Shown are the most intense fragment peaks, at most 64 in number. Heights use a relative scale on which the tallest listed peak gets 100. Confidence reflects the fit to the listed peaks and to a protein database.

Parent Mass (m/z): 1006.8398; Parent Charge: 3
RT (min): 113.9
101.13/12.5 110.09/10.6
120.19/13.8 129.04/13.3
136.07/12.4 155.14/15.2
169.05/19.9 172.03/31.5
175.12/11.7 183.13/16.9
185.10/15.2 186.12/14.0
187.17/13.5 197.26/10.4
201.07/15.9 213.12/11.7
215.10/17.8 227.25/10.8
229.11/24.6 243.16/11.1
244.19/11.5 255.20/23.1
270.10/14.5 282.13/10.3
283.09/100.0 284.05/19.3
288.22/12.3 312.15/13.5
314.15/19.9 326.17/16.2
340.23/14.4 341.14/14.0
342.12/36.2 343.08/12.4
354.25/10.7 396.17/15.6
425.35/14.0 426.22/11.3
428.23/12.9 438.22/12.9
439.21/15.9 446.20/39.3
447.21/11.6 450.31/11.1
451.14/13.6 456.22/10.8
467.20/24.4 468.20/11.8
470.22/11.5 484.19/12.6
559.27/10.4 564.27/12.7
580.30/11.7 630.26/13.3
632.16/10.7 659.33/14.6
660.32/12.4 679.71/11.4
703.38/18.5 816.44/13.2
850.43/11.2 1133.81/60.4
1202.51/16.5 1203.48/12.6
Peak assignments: y1 +R (175.12), y2 +L (288.22), y4 +GT (446.20), y6 +AD (632.16), y7 +A (703.38), y8 +I (816.44), y12 (1202.51), y22(2+) (1133.81), b2 +[-17.0265]-QM (243.16), b3 +V (342.12), b3(2+) (172.03), b8 (850.43), y2-18 (270.10), y4-18 (428.23), a2 (215.10), a3 (314.15), imm H (110.09), imm F (120.19), y4 isotope (447.21), y12 isotope (1203.48)
Top candidate: [-17.0265]-QMVEPGQPALNAIAEHFGSELIAADGTLR (90%)
Mods: cyclisation to pyroglutamate on the N-terminus
Calculated monoisotopic mass: 3017.4917 Da
Intensity explained: 35%
Bonds covered: 11 of 28
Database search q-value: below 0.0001
Neutral mass: 3017.498 Da
Residues the ladder does not order: Q1-M2, E4-Q7, A9-F17, G18-L21, A24-D25, G26-T27

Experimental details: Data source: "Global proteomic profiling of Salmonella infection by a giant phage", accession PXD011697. Organism(s): Salmonella phage SPN3US. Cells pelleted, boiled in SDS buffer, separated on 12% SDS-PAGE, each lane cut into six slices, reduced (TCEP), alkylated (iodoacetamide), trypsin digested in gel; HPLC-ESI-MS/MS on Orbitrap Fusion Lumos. The peptides come from proteins digested with trypsin. What were the spectra measured on? Orbitrap Fusion Lumos. MS2 resolution: low (0.5 m/z tolerance).